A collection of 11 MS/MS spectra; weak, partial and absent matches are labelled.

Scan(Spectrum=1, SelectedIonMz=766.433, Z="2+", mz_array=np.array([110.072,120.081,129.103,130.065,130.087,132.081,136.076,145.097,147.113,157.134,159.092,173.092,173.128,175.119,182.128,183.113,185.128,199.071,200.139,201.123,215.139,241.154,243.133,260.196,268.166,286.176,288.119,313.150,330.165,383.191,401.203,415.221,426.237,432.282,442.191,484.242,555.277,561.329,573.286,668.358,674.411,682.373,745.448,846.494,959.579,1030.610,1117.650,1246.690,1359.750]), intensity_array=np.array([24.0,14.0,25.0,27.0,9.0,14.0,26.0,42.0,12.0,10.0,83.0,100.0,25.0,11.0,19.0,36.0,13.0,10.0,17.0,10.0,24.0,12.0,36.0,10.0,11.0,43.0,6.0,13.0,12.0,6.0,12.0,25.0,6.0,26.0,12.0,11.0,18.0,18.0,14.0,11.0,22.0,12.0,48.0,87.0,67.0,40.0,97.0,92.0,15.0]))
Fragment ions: no assignments
Matches: unassigned

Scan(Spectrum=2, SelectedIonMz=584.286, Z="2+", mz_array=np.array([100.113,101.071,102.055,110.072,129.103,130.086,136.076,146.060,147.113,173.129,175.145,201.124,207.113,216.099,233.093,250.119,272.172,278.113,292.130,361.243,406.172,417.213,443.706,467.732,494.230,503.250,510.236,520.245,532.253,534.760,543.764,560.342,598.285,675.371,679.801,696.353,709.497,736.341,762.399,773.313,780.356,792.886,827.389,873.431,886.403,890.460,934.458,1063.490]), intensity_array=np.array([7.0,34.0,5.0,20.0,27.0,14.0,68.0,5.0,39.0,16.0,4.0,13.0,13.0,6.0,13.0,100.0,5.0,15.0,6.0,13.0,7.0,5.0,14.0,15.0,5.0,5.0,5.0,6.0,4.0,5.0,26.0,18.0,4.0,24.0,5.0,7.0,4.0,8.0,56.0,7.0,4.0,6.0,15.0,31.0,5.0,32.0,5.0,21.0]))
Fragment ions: 147.113 is y1 +K, 361.243 is y3 +TI, 560.342 is y5 +AQ, 675.371 is y6 +N[Deamidated], 762.399 is y7 +S, 890.460 is y8 +Q, 278.113 is b2 +NY, 406.172 is b3 +Q, 129.103 is y1-H2O, 130.086 is y1-NH3, 873.431 is y8-NH3, 250.119 is a2, 216.099 is internal QS, 292.130 is internal YQ, 101.071 is immonium Q, 136.076 is immonium Y
Matches:
* NYQSN[Deamidated]AQTIK, 98%
Molecular formula: C49H78N14O19

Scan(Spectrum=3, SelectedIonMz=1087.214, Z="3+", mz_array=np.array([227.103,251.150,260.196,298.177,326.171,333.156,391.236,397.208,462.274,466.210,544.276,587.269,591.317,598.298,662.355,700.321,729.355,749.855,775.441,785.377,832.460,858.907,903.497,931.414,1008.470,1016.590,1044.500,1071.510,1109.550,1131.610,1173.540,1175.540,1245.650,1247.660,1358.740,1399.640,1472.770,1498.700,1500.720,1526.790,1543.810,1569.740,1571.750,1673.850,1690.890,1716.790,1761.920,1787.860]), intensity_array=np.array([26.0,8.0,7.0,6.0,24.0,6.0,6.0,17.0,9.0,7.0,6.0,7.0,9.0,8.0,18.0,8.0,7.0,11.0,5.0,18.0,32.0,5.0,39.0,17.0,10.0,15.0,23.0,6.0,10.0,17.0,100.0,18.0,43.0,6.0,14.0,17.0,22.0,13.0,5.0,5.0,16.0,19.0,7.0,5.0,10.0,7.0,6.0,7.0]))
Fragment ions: no assignments
Matches: unknown

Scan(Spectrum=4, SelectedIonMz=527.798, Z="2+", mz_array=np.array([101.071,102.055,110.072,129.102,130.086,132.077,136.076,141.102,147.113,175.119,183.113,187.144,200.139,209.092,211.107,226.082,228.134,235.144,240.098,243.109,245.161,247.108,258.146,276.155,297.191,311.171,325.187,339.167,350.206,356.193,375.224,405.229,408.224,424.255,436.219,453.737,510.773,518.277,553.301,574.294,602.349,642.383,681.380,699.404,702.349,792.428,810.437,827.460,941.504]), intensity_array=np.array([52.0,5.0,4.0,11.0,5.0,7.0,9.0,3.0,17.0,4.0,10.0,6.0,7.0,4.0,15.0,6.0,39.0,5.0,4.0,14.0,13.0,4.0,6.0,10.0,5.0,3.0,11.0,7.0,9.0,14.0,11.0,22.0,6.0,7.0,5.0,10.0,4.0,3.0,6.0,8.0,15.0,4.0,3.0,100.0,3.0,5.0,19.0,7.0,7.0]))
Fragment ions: 147.113 is y1 +K, 276.155 is y2 +E, 375.224 is y3 +V, 602.349 is y6 +GGI, 699.404 is y7 +P, 350.206 is y7^2, 827.460 is y8 +Q, 941.504 is y9 +N, 228.134 is b2 +LN, 356.193 is b3 +Q, 129.102 is y1-H2O, 130.086 is y1-NH3, 258.146 is y2-H2O, 810.437 is y8-NH3, 405.229 is y8-H2O^2, 211.107 is b2-NH3, 339.167 is b3-NH3, 436.219 is b4-NH3, 200.139 is a2, 243.109 is internal NQ, 325.187 is internal PGGI, 424.255 is internal PGGIV, 553.301 is internal PGGIVE, 101.071 is immonium Q, 102.055 is immonium E
Matches:
* LNQPGGIVEK, 99%
Molecular formula: C46H79N13O15

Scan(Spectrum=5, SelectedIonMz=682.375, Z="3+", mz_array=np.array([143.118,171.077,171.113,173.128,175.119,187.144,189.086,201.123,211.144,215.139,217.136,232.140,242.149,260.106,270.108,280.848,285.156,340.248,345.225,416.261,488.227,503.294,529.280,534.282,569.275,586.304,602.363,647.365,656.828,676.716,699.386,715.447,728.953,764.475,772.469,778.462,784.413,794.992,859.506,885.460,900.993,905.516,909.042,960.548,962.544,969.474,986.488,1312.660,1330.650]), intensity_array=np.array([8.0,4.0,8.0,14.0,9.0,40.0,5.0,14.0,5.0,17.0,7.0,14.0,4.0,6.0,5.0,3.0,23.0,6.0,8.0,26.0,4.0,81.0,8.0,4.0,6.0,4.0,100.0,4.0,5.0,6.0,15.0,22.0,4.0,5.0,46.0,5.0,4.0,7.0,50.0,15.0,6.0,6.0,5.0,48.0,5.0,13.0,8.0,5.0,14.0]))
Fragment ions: 175.119 is y1 +R, 232.140 is y2 +G, 345.225 is y3 +L, 416.261 is y4 +A, 503.294 is y5 +S, 602.363 is y6 +V, 715.447 is y7 +I, 772.469 is y8 +G, 859.506 is y9 +S, 960.548 is y10 +T, 171.113 is b2 +IG, 285.156 is b3 +N, 529.280 is b5 +PF, 586.304 is b6 +G, 699.386 is b7 +L, 986.488 is b10 +GET, 1330.650 is b14, 569.275 is b6-NH3, 969.474 is b10-NH3, 1312.660 is b14-H2O, 143.118 is a2, 171.077 is internal TS-H2O, 173.128 is internal TV-CO, 189.086 is internal TS, 201.123 is internal TV, 242.149 is internal ALG
Matches:
* IGNPFGLGETVTSGIVSALGR, 99%
Molecular formula: C90H149N25O29

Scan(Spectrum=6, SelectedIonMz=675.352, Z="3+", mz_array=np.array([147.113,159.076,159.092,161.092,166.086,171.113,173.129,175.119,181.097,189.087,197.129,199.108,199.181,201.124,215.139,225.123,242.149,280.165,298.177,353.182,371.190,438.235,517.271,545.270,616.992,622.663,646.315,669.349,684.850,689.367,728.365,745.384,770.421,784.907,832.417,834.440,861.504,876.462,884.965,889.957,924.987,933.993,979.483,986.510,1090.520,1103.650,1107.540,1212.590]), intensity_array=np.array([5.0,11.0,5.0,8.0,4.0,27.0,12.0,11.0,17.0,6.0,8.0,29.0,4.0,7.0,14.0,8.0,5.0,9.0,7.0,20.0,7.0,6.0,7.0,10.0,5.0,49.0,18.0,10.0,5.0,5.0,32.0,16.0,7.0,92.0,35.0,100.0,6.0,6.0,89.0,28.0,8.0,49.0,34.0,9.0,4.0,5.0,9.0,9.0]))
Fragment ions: no assignments
Matches: not identified

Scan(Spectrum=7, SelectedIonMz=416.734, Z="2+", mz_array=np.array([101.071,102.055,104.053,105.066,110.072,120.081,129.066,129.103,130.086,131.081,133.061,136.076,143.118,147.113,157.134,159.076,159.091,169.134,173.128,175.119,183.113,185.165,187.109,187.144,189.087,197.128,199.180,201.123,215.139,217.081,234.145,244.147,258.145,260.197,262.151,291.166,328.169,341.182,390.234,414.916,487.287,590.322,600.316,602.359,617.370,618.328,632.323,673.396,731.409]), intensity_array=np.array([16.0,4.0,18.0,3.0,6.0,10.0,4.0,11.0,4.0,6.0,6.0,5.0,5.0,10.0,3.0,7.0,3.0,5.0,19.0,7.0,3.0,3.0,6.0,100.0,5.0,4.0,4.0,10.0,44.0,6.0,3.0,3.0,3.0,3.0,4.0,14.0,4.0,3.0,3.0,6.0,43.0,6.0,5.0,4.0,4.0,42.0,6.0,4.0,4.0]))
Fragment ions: 147.113 is y1 +K, 234.145 is y2 +S, 291.166 is y3 +G, 390.234 is y4 +V, 487.287 is y5 +P, 244.147 is y5^2, 618.328 is y6 +M, 731.409 is y7 +L, 215.139 is b2 +TL, 129.103 is y1-H2O, 130.086 is y1-NH3, 187.109 is y4-NH3^2, 600.316 is y6-H2O, 197.128 is b2-H2O, 328.169 is b3-H2O, 187.144 is a2, 341.182 is internal PVGS, 104.053 is immonium M
Matches:
* TLMPVGSK, 99%
Molecular formula: C36H65N9O11S

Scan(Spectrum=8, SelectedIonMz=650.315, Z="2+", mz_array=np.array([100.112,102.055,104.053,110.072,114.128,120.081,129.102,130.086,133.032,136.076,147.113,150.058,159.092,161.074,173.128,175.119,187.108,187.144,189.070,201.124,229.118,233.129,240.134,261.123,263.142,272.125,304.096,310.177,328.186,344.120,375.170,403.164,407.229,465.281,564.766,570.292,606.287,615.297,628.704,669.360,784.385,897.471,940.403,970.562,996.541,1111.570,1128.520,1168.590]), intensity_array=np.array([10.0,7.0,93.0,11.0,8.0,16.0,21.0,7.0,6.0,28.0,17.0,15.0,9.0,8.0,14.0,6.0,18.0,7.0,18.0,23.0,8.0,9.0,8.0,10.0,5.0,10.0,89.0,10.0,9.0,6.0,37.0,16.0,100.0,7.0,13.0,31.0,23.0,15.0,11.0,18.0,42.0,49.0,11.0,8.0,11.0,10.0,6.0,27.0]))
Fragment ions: 147.113 is y1 +K, 310.177 is y2 +Y, 407.229 is y3 +P, 570.292 is y4 +Y, 669.360 is y5 +V, 784.385 is y6 +D, 897.471 is y7 +I, 996.541 is y8 +V, 1111.570 is y9 +D, 1168.590 is y10 +G, 189.070 is b2 +MG, 304.096 is b3 +D, 403.164 is b4 +V, 129.102 is y1-H2O, 130.086 is y1-NH3, 161.074 is a2, 375.170 is a4, 201.124 is internal ID-CO, 229.118 is internal ID, 233.129 is internal YP-CO, 261.123 is internal YP, 272.125 is internal GDV, 328.186 is internal DVI, 104.053 is immonium M, 136.076 is immonium Y
Matches:
* MGDVIDVYPYK, 99%
Molecular formula: C60H90N12O18S

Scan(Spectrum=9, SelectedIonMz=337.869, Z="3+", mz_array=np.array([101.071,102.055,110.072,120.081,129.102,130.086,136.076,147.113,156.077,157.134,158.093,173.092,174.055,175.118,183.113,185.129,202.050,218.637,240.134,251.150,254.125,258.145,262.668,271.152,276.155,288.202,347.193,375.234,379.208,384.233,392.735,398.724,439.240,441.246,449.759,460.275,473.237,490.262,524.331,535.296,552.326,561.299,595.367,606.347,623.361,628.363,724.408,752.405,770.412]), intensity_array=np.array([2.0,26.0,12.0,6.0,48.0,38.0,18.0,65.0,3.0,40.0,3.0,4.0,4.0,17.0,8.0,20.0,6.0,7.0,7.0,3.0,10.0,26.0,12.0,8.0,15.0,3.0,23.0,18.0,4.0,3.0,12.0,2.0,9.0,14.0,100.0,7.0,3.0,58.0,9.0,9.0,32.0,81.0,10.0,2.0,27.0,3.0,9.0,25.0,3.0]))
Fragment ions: 147.113 is y1 +K, 276.155 is y2 +E, 347.193 is y3 +A, 460.275 is y4 +L, 628.363 is y6 +PA, 392.735 is y7^2 +R, 449.759 is y8^2 +N, 384.233 is b3 +LNR, 552.326 is b5 +PA, 129.102 is y1-H2O, 130.086 is y1-NH3, 258.145 is y2-H2O, 441.246 is y8-NH3^2, 535.296 is b5-NH3, 524.331 is a5, 439.240 is internal NRPA, 102.055 is immonium E
Matches:
* LNRPALAEK, 99%
Molecular formula: C44H78N14O13

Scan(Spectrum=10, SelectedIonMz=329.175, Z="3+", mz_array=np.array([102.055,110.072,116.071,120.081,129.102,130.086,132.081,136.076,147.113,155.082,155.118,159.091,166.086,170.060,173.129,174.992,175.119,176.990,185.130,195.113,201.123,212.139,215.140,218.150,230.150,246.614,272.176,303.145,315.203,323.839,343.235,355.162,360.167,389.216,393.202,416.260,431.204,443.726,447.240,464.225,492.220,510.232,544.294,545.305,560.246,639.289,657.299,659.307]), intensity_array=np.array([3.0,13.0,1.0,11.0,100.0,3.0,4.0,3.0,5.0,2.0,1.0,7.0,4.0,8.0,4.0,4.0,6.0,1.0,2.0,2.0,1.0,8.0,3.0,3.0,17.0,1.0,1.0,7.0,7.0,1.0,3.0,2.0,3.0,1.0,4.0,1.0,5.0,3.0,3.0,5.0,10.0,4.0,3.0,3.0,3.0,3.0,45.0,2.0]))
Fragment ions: 166.086 is y1 +F, 303.145 is y2 +H, 360.167 is y3 +G, 431.204 is y4 +A, 560.246 is y5 +E, 657.299 is y6 +P, 393.202 is y7^2 +K, 443.726 is y8^2 +T, 201.123 is b2 +VT, 639.289 is y6-H2O, 173.129 is a2, 355.162 is internal PEAG, 492.220 is internal PEAGH, 102.055 is immonium E, 110.072 is immonium H, 120.081 is immonium F
Matches:
* VTKPEAGHF, 99%
Molecular formula: C45H68N12O13

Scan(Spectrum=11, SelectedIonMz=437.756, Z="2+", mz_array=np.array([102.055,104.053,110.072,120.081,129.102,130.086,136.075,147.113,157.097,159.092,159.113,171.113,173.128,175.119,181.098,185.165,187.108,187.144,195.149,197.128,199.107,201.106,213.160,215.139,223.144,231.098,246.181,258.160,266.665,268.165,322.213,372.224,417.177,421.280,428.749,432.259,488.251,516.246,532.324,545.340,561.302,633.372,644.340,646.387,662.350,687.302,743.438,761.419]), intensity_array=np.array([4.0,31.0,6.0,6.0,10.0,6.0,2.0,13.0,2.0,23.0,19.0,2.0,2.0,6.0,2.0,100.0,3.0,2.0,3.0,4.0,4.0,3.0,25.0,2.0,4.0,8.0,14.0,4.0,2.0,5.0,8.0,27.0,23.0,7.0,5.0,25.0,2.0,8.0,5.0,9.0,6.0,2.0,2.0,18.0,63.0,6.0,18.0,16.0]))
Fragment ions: 147.113 is y1 +K, 246.181 is y2 +V, 432.259 is y3 +W, 561.302 is y4 +E, 662.350 is y5 +T, 761.419 is y6 +V, 213.160 is b2 +LV, 129.102 is y1-H2O, 130.086 is y1-NH3, 644.340 is y5-H2O, 195.149 is b2-H2O, 185.165 is a2, 428.749 is precursor-H2O^2, 231.098 is internal TE, 417.177 is internal TEW, 516.246 is internal VTEW, 102.055 is immonium E, 159.092 is immonium W
Matches:
* LVTEWVK, 99%
Molecular formula: C42H67N9O11

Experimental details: The peptides come from proteins digested with trypsin. MS used: Q Exactive.